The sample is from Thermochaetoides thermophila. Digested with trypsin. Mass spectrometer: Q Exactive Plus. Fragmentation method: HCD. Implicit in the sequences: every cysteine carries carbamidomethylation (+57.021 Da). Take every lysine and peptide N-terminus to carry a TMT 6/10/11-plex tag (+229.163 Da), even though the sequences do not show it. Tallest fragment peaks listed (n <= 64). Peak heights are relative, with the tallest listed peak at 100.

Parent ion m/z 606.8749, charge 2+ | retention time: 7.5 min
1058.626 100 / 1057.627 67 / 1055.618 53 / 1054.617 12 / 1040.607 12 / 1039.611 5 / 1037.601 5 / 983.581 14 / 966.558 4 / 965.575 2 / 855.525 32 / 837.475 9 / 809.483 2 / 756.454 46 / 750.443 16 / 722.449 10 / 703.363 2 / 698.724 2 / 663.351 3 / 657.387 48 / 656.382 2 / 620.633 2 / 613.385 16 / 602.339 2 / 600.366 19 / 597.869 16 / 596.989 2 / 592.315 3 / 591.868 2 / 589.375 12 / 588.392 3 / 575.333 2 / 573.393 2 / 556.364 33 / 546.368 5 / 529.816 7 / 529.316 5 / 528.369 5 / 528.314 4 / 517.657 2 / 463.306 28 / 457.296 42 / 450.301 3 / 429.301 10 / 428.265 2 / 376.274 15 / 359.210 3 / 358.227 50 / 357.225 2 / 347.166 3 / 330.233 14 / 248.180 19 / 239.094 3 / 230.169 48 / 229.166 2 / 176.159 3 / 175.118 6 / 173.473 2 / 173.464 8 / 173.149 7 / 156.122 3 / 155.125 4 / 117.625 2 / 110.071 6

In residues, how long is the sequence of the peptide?
The peptide has 7 residues.

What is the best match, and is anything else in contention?
  QVVGHSK - 0.99

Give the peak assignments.
358.227 is b1 | 657.387 is y4 | 230.169 is whole tag | 756.454 is y5 | 457.296 is b2 | 556.364 is b3 | 855.525 is y6 | 463.306 is y2 | 600.366 is y3 | 613.385 is b4 | 750.443 is b5 | 597.869 is p-H2O^2 | 376.274 is y1 | 330.233 is a1 | 429.301 is a2 | 722.449 is a5 | 837.475 is b6 | 110.071 is immonium H | 528.369 is a3 | 428.265 is y6^2 | 809.483 is a6